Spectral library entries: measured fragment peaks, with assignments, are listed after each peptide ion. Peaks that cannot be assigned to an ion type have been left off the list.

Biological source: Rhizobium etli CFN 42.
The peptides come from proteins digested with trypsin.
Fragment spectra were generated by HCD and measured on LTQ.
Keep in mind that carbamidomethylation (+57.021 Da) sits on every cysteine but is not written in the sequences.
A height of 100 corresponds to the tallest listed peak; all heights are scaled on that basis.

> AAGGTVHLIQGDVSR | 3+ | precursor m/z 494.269
mz: 110.072 | ab: 9 | ann: imm. H
mz: 115.087 | ab: 70 | ann: a2
mz: 143.082 | ab: 43 | ann: b2
mz: 175.120 | ab: 9 | ann: y1
mz: 200.104 | ab: 3 | ann: b3
mz: 216.099 | ab: 7 | ann: internal GGT
mz: 237.136 | ab: 5 | ann: internal VH
mz: 245.126 | ab: 3 | ann: y2-NH3
mz: 251.152 | ab: 7 | ann: internal HL
mz: 262.152 | ab: 7 | ann: y2
mz: 350.221 | ab: 3 | ann: internal VHL
mz: 361.222 | ab: 27 | ann: y3
mz: 476.248 | ab: 3 | ann: y4
mz: 512.783 | ab: 40 | ann: y9(2+)
mz: 533.271 | ab: 34 | ann: y5
mz: 562.319 | ab: 8 | ann: y10(2+)
mz: 612.840 | ab: 3 | ann: y11(2+)
mz: 641.352 | ab: 12 | ann: y12(2+)
mz: 644.308 | ab: 4 | ann: y6-NH3
mz: 660.859 | ab: 9 | ann: y13-H2O(2+)
mz: 661.325 | ab: 39 | ann: y6
mz: 669.863 | ab: 100 | ann: y13(2+)
mz: 696.377 | ab: 4 | ann: y14-H2O(2+)
mz: 705.382 | ab: 33 | ann: y14(2+)
mz: 707.385 | ab: 5 | ann: b8
mz: 774.414 | ab: 61 | ann: y7
mz: 887.499 | ab: 50 | ann: y8
mz: 1024.558 | ab: 41 | ann: y9
Confidence in the match: 99%

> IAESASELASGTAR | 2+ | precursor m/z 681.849
mz: 157.134 | ab: 31 | ann: a2
mz: 175.120 | ab: 19 | ann: y1
mz: 185.129 | ab: 45 | ann: b2
mz: 199.072 | ab: 5 | ann: internal ES-H2O
mz: 201.088 | ab: 12 | ann: internal AE
mz: 217.082 | ab: 5 | ann: internal ES
mz: 246.158 | ab: 6 | ann: y2
mz: 270.110 | ab: 9 | ann: internal AES-H2O
mz: 288.120 | ab: 10 | ann: internal AES
mz: 314.172 | ab: 14 | ann: b3
mz: 359.158 | ab: 6 | ann: internal AESA
mz: 383.193 | ab: 7 | ann: b4-H2O
mz: 401.206 | ab: 7 | ann: b4
mz: 404.226 | ab: 12 | ann: y4
mz: 454.233 | ab: 4 | ann: b5-H2O
mz: 491.259 | ab: 34 | ann: y5
mz: 541.265 | ab: 4 | ann: b6-H2O
mz: 562.297 | ab: 54 | ann: y6
mz: 670.306 | ab: 5 | ann: b7-H2O
mz: 672.840 | ab: 7 | ann: p-H2O(2+)
mz: 675.381 | ab: 45 | ann: y7
mz: 688.321 | ab: 4 | ann: b7
mz: 804.424 | ab: 33 | ann: y8
mz: 873.447 | ab: 5 | ann: y9-H2O
mz: 891.457 | ab: 100 | ann: y9
mz: 944.482 | ab: 4 | ann: y10-H2O
mz: 962.493 | ab: 42 | ann: y10
mz: 1031.515 | ab: 5 | ann: y11-H2O
mz: 1049.526 | ab: 71 | ann: y11
mz: 1160.557 | ab: 9 | ann: y12-H2O
mz: 1178.569 | ab: 47 | ann: y12
mz: 1249.608 | ab: 24 | ann: y13
Confidence in the match: 99%